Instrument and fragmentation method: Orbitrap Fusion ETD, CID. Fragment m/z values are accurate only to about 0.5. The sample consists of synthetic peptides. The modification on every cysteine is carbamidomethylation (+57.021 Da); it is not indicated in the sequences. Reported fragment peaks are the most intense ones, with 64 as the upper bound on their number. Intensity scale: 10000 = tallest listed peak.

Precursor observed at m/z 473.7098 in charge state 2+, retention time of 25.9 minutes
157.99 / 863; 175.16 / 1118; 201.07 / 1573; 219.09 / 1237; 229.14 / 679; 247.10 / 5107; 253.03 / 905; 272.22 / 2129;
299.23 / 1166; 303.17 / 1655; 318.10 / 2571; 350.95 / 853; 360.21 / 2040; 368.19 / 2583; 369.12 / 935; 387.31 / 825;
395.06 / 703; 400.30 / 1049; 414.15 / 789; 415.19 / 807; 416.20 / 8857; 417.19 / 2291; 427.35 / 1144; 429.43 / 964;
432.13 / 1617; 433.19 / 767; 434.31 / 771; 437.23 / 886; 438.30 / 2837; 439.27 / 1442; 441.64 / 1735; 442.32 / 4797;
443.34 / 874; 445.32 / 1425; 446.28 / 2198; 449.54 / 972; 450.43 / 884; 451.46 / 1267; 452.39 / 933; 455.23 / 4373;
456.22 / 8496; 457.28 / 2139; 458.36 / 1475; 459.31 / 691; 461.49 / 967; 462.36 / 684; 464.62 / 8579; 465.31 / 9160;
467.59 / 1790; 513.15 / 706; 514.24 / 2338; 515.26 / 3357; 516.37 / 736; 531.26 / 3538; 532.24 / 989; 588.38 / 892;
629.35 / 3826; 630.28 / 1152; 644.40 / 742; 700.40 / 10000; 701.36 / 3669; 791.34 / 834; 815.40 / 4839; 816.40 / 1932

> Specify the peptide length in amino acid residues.
Length: 8 residues.

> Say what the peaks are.
mz,ion
303.17,y2+
416.20,y3+
515.26,y4+
629.35,y5+
700.40,y6+
815.40,y7+
247.10,b2+
318.10,b3+
432.13,b4+
531.26,b5+
644.40,b6+
791.34,b7+
229.14,b2-H2O+
414.15,b4-H2O+
415.19,b4-NH3+
513.15,b5-H2O+
514.24,b5-NH3+
219.09,a2+
464.62,prec-H2O++
417.19,y3+ isotope
516.37,y4+ isotope
532.24,b5+ isotope
630.28,y5+ isotope
701.36,y6+ isotope
816.40,y7+ isotope

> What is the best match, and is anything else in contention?
MDANVLM(+15.99)H
Confidence: near certain, 99%

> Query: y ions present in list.
y2, y3, y4, y5, y6 and y7.